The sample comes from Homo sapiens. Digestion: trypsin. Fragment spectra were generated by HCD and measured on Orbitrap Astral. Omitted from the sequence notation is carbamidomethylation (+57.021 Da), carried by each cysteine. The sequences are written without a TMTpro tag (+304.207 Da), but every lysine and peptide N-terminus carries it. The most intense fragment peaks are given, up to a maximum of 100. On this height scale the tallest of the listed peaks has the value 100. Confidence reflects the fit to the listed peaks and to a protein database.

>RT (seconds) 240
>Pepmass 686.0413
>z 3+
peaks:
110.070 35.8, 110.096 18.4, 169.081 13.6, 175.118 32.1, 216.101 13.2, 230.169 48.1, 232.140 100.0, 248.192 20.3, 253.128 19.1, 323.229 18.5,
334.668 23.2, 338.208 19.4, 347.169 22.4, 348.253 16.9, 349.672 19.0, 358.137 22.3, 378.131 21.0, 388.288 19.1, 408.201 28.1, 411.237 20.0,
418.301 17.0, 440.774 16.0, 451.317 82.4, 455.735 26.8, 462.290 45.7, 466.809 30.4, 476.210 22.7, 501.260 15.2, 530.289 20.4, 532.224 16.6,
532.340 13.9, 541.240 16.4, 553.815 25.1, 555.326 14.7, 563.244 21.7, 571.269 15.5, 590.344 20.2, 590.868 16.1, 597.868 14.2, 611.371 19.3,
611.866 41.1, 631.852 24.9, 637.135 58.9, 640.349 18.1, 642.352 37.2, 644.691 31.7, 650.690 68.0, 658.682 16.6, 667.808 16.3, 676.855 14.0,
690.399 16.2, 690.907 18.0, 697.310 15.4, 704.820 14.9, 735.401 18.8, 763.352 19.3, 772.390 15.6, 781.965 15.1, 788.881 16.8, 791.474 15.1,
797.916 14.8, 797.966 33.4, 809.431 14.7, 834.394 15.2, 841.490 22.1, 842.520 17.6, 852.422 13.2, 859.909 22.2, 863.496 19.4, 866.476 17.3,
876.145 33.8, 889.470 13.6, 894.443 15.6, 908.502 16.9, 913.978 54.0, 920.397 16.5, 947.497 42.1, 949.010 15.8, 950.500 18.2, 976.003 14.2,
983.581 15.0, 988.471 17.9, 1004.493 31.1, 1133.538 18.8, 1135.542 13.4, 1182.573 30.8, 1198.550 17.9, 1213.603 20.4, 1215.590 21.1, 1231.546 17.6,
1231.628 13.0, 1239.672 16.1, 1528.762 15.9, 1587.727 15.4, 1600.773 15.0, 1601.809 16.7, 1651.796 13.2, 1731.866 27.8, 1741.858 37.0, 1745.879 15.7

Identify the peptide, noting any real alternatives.
KADEGLASLSEDGR
Probability: 99%

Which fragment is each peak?
175.118: y1, 232.140: y2, 347.169: y3, 462.290: b3++, 476.210: y4, 555.326: b5++, 563.244: y5, 611.866: b6++, 690.907: b8++, 763.352: y7, 781.965: b10-H2O++, 834.394: y8, 947.497: y9, 1004.493: y10, 1133.538: y11, 1231.546: y12-NH3

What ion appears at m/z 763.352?
m/z 763.352 is identified as y7, representing the last 7 residues (SLSEDGR), charge 1+.

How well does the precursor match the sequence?
We calculate m/z 686.0437, so the error is -3.5 ppm.

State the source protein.
Gamma-secretase subunit APH-1A (APH1A, Q96BI3), residues 96 to 109.